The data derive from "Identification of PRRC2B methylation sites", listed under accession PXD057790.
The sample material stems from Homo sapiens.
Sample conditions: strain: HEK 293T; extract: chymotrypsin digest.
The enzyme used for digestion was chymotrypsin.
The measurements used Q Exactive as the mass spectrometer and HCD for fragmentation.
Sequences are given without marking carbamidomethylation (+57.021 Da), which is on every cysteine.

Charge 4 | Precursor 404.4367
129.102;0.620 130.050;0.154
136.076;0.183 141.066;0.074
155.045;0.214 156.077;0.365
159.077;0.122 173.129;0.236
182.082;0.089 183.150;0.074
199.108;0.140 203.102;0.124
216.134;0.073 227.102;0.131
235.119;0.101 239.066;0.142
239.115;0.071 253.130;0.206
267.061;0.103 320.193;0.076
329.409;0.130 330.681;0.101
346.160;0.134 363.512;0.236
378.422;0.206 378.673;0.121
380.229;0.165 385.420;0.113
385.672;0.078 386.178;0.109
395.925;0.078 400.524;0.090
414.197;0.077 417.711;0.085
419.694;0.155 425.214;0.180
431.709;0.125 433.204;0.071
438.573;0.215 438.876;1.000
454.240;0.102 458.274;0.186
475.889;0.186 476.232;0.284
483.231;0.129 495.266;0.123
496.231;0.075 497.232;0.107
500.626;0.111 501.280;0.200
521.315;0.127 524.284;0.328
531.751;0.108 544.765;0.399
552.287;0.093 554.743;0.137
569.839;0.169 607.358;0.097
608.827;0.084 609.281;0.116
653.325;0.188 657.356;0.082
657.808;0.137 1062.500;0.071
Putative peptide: NGEPEHIERNDAPH
Match confidence: 0.99
Next best: none close
Modified residues: none | Calculated mass: 1613.7182 Da | Precursor error: -0.3 ppm | Bonds covered: 8 of 13 | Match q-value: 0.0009 | Organism: Homo sapiens | Order not shown by the fragments: N1-E3, E8-R9, N10-A12
Peak assignments:
155.045: b2-NH3
156.077: y1
235.119: y2-H2O
253.130: y2
329.409: y11⁴⁺
346.160: y6-H2O²⁺
363.512: y9³⁺
386.178: int(RND)
419.694: y7²⁺
438.876: y11³⁺
476.232: y8²⁺
531.751: b9²⁺
544.765: y9²⁺
609.281: y10²⁺
657.808: y11²⁺
1062.500: b9